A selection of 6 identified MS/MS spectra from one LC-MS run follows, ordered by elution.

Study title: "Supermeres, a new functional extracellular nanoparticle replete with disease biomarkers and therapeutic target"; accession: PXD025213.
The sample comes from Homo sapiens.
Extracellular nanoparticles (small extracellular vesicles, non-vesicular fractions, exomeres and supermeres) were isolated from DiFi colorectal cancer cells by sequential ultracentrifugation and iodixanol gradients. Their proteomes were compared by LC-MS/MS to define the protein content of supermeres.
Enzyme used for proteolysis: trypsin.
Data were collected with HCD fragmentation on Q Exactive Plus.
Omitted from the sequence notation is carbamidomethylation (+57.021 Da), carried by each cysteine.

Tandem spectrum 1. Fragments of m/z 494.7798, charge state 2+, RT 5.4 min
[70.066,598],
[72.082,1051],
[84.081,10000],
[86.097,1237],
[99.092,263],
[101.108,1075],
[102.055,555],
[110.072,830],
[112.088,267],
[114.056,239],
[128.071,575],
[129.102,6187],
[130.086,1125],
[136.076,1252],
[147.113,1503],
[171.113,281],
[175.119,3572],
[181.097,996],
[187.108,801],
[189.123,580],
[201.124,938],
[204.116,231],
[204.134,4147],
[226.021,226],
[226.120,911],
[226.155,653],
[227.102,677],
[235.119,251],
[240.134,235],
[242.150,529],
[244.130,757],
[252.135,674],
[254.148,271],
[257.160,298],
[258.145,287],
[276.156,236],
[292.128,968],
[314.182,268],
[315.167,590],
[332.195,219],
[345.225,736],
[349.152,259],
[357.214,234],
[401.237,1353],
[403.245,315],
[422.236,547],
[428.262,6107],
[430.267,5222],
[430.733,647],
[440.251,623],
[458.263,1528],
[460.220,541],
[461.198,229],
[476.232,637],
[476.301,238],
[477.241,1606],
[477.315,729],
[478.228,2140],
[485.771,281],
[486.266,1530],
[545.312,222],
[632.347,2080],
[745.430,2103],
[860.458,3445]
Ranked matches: {"KDISQNKR": "99%"}
Assignments: 84.081 imm. K-NH3 | 86.097 imm. L/I | 101.108 a1+ | 112.088 imm. R-NH3 | 175.119 y1+ | 226.120 b2-H2O+ | 227.102 b2-NH3+ | 244.130 b2+ | 357.214 b3+ | 430.733 y7++ | 485.771 prec-H2O++ | 486.266 prec-NH3++ | 545.312 y4+ | 632.347 y5+ | 745.430 y6+ | 860.458 y7+

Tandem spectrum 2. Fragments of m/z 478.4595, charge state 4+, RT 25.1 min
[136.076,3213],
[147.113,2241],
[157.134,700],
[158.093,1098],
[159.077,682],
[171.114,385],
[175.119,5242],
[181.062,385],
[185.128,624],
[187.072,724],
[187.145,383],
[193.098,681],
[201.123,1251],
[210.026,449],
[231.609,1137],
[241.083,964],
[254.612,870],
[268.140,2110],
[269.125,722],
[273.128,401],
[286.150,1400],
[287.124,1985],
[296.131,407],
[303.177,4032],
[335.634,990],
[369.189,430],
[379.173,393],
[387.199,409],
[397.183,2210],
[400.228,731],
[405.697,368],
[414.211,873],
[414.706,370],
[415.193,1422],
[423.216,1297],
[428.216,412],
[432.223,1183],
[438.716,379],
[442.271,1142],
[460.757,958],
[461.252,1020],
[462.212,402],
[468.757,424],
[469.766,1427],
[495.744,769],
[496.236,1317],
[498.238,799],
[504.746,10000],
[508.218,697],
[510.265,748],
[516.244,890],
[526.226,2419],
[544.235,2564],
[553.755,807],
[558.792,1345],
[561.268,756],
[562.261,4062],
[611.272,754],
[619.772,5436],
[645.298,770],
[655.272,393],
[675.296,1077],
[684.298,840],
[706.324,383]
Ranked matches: {"EREEEDDYRQEEQR": "99%"}
Assignments: 136.076 imm. Y | 158.093 y1-NH3+ | 175.119 y1+ | 268.140 b2-H2O+ | 269.125 b2-NH3+ | 286.150 b2+ | 303.177 y2+ | 387.199 a3+ | 397.183 b3-H2O+ | 414.211 y3-H2O+ | 414.706 y6-NH3++ | 415.193 b3+ | 423.216 y6++ | 432.223 y3+ | 495.744 y7-H2O++ | 496.236 y7-NH3++ | 504.746 y7++ | 516.244 a4+ | 526.226 b4-H2O+ | 544.235 b4+ | 553.755 y8-NH3++ | 561.268 y4+ | 562.261 y8++ | 619.772 y9++ | 655.272 b5-H2O+ | 675.296 y10-H2O++ | 684.298 y10++

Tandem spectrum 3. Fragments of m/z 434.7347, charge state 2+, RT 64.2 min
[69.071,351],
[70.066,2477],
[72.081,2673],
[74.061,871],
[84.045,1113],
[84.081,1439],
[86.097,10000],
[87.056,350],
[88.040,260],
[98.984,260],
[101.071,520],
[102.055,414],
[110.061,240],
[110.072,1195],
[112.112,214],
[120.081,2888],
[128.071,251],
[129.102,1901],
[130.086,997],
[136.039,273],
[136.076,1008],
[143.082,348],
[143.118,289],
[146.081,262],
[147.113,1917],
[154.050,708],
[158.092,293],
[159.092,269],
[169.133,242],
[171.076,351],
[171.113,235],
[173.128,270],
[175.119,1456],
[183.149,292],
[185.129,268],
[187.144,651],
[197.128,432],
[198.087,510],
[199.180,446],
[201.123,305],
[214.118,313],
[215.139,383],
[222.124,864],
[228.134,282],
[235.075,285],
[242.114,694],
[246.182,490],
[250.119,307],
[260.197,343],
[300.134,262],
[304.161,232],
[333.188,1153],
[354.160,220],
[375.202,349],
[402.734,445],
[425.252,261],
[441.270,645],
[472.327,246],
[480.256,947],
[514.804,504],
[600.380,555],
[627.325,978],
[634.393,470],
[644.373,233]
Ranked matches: {"SM[+15.9949]LNFLK": "90%"}
Assignments: 84.081 imm. K-NH3 | 86.097 imm. L/I | 87.056 imm. N | 120.081 imm. F | 129.102 y1-H2O+ | 130.086 y1-NH3+ | 147.113 y1+ | 171.076 b2-CH4SO+ | 235.075 b2+ | 260.197 y2+ | 375.202 int. LNF | 402.734 prec-CH4SO++ | 634.393 y5+

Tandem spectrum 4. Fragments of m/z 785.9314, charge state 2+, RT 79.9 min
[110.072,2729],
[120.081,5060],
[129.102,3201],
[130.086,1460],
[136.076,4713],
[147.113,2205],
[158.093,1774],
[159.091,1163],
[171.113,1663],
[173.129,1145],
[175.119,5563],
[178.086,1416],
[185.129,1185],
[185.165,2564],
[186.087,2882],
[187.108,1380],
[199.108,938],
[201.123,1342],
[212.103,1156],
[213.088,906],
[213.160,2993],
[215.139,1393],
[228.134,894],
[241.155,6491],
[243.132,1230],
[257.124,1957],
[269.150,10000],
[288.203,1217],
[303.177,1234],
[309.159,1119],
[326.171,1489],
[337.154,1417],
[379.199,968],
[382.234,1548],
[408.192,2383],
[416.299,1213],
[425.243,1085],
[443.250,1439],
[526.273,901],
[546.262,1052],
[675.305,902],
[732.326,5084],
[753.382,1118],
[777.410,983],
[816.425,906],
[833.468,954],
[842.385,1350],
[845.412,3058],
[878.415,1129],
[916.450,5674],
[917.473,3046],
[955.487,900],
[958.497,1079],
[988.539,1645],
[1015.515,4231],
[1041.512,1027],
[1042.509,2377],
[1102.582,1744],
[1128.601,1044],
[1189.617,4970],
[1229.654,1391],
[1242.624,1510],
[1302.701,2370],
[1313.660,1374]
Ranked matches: {"VLETLVALGEEQNR": "99%"}
Assignments: 158.093 y1-NH3+ | 175.119 y1+ | 185.165 a2+ | 213.160 b2+ | 425.243 b4-H2O+ | 443.250 b4+ | 546.262 y4+ | 675.305 y5+ | 732.326 y6+ | 777.410 prec-NH3++ | 845.412 y7+ | 916.450 y8+ | 1015.515 y9+ | 1128.601 y10+ | 1229.654 y11+

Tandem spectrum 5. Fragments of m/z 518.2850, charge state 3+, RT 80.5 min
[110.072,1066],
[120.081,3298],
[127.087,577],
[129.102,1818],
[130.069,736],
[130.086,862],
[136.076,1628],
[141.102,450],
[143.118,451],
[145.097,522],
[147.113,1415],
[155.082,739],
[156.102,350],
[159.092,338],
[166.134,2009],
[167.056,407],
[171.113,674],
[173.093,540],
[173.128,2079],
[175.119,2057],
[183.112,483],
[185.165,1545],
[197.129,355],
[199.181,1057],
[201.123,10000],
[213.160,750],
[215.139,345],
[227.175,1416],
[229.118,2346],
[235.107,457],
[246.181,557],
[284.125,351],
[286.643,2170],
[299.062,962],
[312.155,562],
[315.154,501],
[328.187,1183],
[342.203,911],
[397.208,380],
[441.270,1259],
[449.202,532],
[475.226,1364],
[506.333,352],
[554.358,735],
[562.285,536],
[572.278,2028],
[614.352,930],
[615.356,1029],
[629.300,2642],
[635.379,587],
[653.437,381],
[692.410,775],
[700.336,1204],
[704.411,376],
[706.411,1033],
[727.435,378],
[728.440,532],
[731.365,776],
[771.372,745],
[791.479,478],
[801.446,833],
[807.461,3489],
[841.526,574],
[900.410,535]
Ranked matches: {"IVDLLVEAAGPGQDR": "99%"}
Assignments: 175.119 y1+ | 185.165 a2+ | 213.160 b2+ | 286.643 y5++ | 315.154 y6++ | 328.187 b3+ | 342.203 int. DLL | 441.270 b4+ | 475.226 y4+ | 554.358 b5+ | 572.278 y5+ | 629.300 y6+ | 700.336 y7+ | 771.372 y8+ | 900.410 y9+

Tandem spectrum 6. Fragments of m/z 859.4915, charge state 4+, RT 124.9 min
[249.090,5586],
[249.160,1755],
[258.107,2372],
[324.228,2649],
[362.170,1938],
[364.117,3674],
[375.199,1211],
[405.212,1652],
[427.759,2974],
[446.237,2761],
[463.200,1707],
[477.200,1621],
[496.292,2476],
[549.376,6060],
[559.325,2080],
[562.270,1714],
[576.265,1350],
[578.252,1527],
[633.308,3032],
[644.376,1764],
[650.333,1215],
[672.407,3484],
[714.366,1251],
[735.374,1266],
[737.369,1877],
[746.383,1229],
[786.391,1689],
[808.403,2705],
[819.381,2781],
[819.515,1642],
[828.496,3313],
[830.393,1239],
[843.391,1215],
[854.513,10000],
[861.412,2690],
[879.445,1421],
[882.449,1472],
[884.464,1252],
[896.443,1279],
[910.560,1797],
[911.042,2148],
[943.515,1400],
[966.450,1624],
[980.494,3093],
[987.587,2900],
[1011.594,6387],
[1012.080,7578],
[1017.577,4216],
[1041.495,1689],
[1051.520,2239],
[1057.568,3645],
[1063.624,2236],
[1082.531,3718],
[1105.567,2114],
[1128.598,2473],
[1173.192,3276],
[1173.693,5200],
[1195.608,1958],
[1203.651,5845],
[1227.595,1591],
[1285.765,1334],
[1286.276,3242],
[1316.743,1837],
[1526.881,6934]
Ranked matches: {"M[+15.9949]TDLTSSIPKPLLPVGNKPLIWYPLNLLER": "90%"}
Assignments: 249.090 b2+ | 324.228 int. PLL | 364.117 b3+ | 427.759 y7++ | 477.200 b4+ | 496.292 int. PVGNK | 549.376 int. PKPLL | 578.252 b5+ | 644.376 y5+ | 854.513 y7+ | 1011.594 y17++ | 1017.577 y8+ | 1173.192 y20++ | 1173.693 y20++ isotope | 1203.651 y9+ | 1285.765 y22++ | 1286.276 y22++ isotope | 1316.743 y10+ | 1526.881 y12+